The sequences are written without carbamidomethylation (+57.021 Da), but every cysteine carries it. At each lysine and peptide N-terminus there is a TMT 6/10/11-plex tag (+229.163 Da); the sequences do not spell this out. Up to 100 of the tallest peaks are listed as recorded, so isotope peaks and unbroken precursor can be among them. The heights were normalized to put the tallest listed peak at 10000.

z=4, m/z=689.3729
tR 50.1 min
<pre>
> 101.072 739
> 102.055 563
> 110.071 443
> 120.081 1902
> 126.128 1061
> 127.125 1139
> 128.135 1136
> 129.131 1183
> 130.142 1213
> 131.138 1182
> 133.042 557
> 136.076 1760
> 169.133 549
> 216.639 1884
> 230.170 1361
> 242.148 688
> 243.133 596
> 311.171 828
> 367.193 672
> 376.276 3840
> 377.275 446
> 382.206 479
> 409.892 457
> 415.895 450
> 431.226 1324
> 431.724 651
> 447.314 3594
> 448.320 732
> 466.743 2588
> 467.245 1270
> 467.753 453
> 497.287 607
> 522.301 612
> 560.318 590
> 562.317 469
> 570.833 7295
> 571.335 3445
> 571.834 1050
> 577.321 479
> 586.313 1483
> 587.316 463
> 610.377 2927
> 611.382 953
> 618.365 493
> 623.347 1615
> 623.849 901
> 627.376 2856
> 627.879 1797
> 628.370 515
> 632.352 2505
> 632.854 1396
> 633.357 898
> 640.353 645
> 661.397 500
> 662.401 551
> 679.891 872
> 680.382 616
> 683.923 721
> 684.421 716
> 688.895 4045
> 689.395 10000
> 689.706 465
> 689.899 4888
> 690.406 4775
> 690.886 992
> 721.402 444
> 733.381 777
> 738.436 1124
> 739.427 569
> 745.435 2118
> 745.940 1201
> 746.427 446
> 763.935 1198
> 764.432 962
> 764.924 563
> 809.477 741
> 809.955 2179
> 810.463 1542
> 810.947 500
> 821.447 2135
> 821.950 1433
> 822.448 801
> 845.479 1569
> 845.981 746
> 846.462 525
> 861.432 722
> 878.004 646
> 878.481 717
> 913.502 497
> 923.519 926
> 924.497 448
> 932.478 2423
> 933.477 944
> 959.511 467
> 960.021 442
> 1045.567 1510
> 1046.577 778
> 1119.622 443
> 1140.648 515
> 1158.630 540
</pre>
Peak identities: 376.28 is y1 +K, 447.31 is y2 +A, 610.38 is y3 +Y, 738.44 is y4 +Q, 809.48 is y5 +A, 923.52 is y6 +N, 1119.62 is y8 +PV, 560.32 is y8++, 586.31 is b3 +NNQ, 733.38 is b4 +F, 861.43 is b5 +Q, 932.48 is b6 +A, 1045.57 is b7 +L, 1158.63 is b8 +L, 721.40 is y4-NH3, 846.46 is y13-H2O++, 1140.65 is b8-H2O, 311.17 is PVN internal, 382.21 is PVNA internal, 101.07 is imm Q, 120.08 is imm F, 136.08 is imm Y, 230.17 is cleaved tag, 126.13 is reporter ion, 127.13 is reporter ion, 128.14 is reporter ion, 129.13 is reporter ion, 130.14 is reporter ion, 131.14 is reporter ion, 448.32 is y2 M+1, 587.32 is b3 M+1, 611.38 is y3 M+1, 933.48 is b6 M+1, 1046.58 is b7 M+1
Interpretation: NNQFQALLQYADPVNAQYAK (confidence 0.99)
PTMs: only the fixed ones
Stretches of unproven order: N1-Q3, Q9-D12, P13-V14

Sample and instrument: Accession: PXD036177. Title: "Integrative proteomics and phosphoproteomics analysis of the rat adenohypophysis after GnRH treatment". Species: Rattus norvegicus. Conditions of this sample: material: adenohypophysis; multiplexed conditions: negative control and GnRH (gonadorelin) treated. Cleaved with trypsin. Instrument and fragmentation method: Q Exactive HF, HCD.